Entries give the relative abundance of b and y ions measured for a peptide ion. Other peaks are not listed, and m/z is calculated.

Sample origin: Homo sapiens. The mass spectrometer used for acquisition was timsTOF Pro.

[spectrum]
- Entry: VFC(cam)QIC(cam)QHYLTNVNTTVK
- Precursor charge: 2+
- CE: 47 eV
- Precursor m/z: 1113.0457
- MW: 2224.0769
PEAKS
(347.229 : 104) "y3"
(448.277 : 104) "y4"
(535.233 : 812) "b4"
(562.320 : 302) "y5"
(648.317 : 999) "b5"
(775.431 : 364) "y7"
(808.348 : 250) "b6"
(876.479 : 323) "y8"
(936.407 : 281) "b7"
(989.563 : 260) "y9"
(1236.529 : 125) "b9"
(1289.685 : 468) "y11"
(1577.774 : 385) "y13"

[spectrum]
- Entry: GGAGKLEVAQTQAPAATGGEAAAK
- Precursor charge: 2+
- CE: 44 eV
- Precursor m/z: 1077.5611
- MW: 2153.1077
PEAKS
(289.187 : 714) "y3"
(371.204 : 500) "b5"
(484.288 : 963) "b6"
(603.310 : 856) "y7"
(613.330 : 999) "b7"
(704.357 : 589) "y8"
(775.394 : 892) "y9"
(783.436 : 553) "b9"
(911.495 : 446) "b10"
(943.484 : 178) "y11"
(1012.542 : 767) "b11"

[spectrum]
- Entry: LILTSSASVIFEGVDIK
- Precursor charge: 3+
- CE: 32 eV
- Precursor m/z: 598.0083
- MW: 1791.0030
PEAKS
(260.197 : 382) "y2"
(340.259 : 617) "b3"
(375.224 : 470) "y3"
(474.292 : 685) "y4"
(531.314 : 548) "y5"
(660.356 : 98) "y6"
(773.440 : 441) "b8"
(807.425 : 999) "y7"
(872.509 : 98) "b9"
(920.509 : 500) "y8"

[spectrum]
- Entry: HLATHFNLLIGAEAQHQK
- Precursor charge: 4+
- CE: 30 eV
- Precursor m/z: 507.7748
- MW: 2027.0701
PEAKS
(251.150 : 398) "b2"
(275.171 : 435) "y2"
(306.167 : 111) "y5 2+"
(322.187 : 943) "b3"
(354.185 : 213) "b6 2+"
(411.206 : 833) "b7 2+"
(412.230 : 426) "y3"
(423.235 : 204) "b4"
(467.748 : 611) "b8 2+"
(524.290 : 638) "b9 2+"
(560.294 : 222) "b5"
(611.326 : 92) "y5"
(644.862 : 999) "b12 2+"
(709.383 : 546) "b13 2+"
(821.405 : 240) "b7"
(868.427 : 518) "y8"
(934.489 : 102) "b8"
(981.511 : 92) "y9"

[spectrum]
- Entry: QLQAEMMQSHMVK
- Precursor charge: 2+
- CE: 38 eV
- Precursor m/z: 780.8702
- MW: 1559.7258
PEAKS
(242.150 : 379) "b2"
(370.208 : 700) "b3"
(377.222 : 999) "y3"
(601.313 : 448) "y5"
(729.371 : 586) "y6"
(860.412 : 482) "y7"
(991.452 : 287) "y8"
(1120.495 : 574) "y9"
(1191.532 : 344) "y10"
(1319.590 : 379) "y11"